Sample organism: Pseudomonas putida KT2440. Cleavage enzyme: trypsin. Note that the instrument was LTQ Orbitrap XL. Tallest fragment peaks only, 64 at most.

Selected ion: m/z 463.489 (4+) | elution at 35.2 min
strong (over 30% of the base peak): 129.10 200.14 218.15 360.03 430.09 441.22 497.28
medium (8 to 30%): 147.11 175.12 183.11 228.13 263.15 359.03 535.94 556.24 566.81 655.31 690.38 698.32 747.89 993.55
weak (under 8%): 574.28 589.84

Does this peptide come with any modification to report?
No modification to report.

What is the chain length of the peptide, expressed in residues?
It has 16 residues.

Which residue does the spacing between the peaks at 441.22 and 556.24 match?
Gap: 115.02 | Match: aspartate (D) | Residue mass: 115.03

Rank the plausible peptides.
* LNEDSNGKPLKVDHER	99%

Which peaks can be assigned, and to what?
497.28 -> y8++; 441.22 -> y3; 200.14 -> a2; 993.55 -> y8; 747.89 -> y13++; 655.31 -> y5; 690.38 -> y12++; 175.12 -> y1; 556.24 -> y4; 228.13 -> b2; 589.84 -> y10++